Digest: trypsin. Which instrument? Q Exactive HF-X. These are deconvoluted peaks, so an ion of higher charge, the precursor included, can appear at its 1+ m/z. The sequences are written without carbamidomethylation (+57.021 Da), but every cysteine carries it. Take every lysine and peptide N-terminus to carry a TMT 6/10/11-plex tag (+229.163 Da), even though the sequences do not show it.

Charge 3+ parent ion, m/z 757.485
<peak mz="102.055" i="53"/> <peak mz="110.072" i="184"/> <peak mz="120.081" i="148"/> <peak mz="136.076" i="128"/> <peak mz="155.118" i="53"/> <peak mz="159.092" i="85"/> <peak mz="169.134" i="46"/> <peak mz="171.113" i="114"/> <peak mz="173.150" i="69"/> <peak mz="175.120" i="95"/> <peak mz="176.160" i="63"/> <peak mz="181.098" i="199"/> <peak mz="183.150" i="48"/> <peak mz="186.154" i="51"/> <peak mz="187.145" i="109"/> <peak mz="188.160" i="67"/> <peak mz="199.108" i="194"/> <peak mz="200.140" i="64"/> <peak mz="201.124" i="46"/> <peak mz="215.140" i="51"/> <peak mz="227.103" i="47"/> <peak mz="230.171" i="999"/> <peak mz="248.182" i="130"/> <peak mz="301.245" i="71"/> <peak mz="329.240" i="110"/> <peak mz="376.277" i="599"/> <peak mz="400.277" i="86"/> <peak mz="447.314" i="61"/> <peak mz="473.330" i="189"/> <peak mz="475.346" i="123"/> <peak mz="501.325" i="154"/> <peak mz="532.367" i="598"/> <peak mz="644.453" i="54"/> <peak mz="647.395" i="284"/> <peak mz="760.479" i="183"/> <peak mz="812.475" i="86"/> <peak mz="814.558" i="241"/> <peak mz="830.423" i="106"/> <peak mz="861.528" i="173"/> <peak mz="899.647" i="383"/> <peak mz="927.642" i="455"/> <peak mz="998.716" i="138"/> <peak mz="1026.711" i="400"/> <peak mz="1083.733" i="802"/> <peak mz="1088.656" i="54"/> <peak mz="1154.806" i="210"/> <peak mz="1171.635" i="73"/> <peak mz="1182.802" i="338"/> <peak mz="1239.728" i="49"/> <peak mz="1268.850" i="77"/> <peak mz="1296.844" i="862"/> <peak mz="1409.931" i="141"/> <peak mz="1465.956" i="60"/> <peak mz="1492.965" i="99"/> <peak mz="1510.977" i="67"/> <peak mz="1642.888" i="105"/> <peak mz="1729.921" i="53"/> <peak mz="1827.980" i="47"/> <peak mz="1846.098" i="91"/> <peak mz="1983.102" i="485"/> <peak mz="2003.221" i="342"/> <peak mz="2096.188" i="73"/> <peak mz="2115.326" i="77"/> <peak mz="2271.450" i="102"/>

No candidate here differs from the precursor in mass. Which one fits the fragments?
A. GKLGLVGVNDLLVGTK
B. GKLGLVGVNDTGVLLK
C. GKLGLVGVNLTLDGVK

The answer is C, GKLGLVGVNLTLDGVK. Counting the matched b and y ions gives 9 for A, 9 for B and 16 for C.

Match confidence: 99%
Peak annotations: 171.113 is internal LG | 187.145 is internal LT-CO | 215.140 is internal LT | 230.171 is tag ion | 376.277 is y1 | 475.346 is y2 | 532.367 is y3 | 644.453 is b2 | 647.395 is y4 | 760.479 is y5 | 814.558 is b4 | 861.528 is y6 | 899.647 is a5 | 927.642 is b5 | 998.716 is a6 | 1026.711 is b6 | 1083.733 is b7 | 1088.656 is y8 | 1154.806 is a8 | 1182.802 is b8 | 1268.850 is a9 | 1296.844 is b9 | 1409.931 is b10 | 1492.965 is b11-H2O | 1510.977 is b11